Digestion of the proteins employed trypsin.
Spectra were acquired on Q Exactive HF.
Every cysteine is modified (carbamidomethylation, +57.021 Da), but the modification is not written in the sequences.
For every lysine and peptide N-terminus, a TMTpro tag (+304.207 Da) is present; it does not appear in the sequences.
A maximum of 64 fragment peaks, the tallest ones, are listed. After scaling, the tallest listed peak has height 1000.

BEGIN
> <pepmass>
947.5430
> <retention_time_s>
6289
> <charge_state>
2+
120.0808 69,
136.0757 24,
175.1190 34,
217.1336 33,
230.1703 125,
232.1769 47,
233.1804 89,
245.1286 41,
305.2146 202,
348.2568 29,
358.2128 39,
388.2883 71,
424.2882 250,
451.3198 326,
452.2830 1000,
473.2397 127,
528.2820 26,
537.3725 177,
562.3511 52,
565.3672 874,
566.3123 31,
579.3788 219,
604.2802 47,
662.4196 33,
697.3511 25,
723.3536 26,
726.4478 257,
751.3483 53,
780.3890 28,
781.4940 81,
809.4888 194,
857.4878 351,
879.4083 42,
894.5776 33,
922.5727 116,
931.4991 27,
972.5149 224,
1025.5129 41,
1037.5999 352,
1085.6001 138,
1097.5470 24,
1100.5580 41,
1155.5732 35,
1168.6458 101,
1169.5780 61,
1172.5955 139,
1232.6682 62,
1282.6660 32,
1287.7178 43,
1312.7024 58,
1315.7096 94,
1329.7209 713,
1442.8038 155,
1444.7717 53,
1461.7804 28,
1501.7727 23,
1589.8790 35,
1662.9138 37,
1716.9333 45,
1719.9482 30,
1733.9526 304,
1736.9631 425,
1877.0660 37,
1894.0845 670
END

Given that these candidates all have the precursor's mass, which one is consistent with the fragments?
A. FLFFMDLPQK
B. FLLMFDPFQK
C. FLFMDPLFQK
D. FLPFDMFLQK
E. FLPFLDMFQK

FLPFLDMFQK, labeled E.

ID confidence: 0.99
Explained peaks:
| m/z | ion |
|---|---|
| 451.32 | y1 +K |
| 579.38 | y2 +Q |
| 726.45 | y3 +F |
| 857.49 | y4 +M |
| 972.51 | y5 +D |
| 1085.60 | y6 +L |
| 1232.67 | y7 +F |
| 1329.72 | y8 +P |
| 1442.80 | y9 +L |
| 452.28 | b1 +F |
| 565.37 | b2 +L |
| 662.42 | b3 +P |
| 809.49 | b4 +F |
| 922.57 | b5 +L |
| 1037.60 | b6 +D |
| 1168.65 | b7 +M |
| 1315.71 | b8 +F |
| 562.35 | y2-NH3 |
| 1312.70 | y8-NH3 |
| 424.29 | a1 |
| 537.37 | a2 |
| 781.49 | a4 |
| 894.58 | a5 |
| 1287.72 | a8 |
| 1894.08 | precursor |
| 217.13 | internal PF-CO |
| 245.13 | internal PF |
| 358.21 | internal LPF |
| 473.24 | internal PFLD |
| 604.28 | internal PFLDM |
| 751.35 | internal PFLDMF |
| 120.08 | imm(F) |
| 305.21 | whole tag |